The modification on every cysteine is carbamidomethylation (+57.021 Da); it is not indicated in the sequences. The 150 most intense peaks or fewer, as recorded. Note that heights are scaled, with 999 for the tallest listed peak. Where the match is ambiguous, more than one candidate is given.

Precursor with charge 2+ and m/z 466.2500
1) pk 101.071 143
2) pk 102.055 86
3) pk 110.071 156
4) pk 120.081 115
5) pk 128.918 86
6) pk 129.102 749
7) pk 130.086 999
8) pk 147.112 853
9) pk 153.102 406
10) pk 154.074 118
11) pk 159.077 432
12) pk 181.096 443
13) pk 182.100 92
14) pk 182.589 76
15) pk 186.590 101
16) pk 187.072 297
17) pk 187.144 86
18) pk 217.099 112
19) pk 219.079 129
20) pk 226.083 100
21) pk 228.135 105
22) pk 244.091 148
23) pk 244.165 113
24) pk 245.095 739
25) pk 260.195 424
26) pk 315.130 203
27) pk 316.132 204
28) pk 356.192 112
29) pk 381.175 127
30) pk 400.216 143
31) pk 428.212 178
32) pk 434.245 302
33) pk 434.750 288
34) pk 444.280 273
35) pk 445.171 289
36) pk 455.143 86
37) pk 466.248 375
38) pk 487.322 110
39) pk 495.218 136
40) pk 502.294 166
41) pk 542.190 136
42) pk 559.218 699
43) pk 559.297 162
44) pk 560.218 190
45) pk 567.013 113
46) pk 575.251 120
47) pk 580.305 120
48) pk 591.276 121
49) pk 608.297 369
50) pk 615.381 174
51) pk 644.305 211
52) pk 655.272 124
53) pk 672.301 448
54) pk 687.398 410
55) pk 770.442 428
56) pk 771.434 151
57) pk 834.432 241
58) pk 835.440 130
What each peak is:
y1 +K	147.11
y2 +I	260.20
y4 +NL	487.32
y4 2+	244.17
y6 +AE	687.40
y7 +M[Oxidation]	834.43
b2 +PM[Oxidation]	245.10
b3 +A	316.13
b4 +E	445.17
b5 +N	559.22
b6 +L	672.30
y1-H2O	129.10
y1-NH3	130.09
y7-CH4SO	770.44
b2-CH4SO	181.10
b4-CH4SO	381.18
b5-CH4SO	495.22
b5-NH3	542.19
b6-CH4SO	608.30
b6-NH3	655.27
a2	217.10
a6	644.31
precursor-CH4SO 2+	434.25
precursor 2+	466.25
int(M[Oxidation]A)	219.08
int(EN-H2O)	226.08
int(NL)	228.14
int(EN)	244.09
int(AEN)	315.13
int(AENL)	428.21
imm(E)	102.06
b2-CH4SO isotope	182.10
precursor-CH4SO 2+ isotope	434.75
b5 isotope	560.22
y7 isotope	835.44
Best match: PM[Oxidation]AENLIK (98%)
Modifications: oxidation on M2; Formula: C40H70N10O13S; Calculated monoisotopic mass: 930.4845 Da; Mass error: +1.1 ppm; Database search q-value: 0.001; Order taken from the database: none

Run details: Enzymatic digestion was performed using trypsin. Mass spectrometer: Q Exactive. Fragmentation method: HCD.